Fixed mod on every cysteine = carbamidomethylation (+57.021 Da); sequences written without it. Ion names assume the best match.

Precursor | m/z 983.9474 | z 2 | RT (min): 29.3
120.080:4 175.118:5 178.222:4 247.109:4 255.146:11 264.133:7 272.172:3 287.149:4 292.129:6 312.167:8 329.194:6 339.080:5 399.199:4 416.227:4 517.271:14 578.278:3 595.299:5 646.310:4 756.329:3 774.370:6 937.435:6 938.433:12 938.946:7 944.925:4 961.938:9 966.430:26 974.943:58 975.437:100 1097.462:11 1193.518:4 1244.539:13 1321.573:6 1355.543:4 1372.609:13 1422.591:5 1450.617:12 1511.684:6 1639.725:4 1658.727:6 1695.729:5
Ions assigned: imm. F 120.080, y1 175.118, y2-NH3 255.146, a2 264.133, y2 272.172, b2 292.129, y3-NH3 312.167, y3 329.194, y4-NH3 399.199, y4 416.227, y5 517.271, b4-NH3 578.278, b4 595.299, y6 646.310, y12-NH3^2+ 756.329, y7 774.370, y8 937.435, parent-H2O^2+ 974.943, parent-NH3^2+ 975.437, y9 1097.462, b8 1193.518, y10 1244.539, b9 1321.573, y11-NH3 1355.543, y11 1372.609, b10 1450.617, y12-NH3 1511.684, y13-NH3 1658.727, b13 1695.729
Best match: QYFRQFCYQETSGPR, 0.99
Calculated monoisotopic mass: 1965.8792 Da; Error: +0.5 ppm; Explained intensity: 80%; Neutral mass: 1965.880 Da

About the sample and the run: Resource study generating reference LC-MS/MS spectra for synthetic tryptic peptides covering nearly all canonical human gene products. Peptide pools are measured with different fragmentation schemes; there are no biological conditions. Recorded for this sample: run type: standard. The fragmentation method was HCD. The peptides are synthetic standards.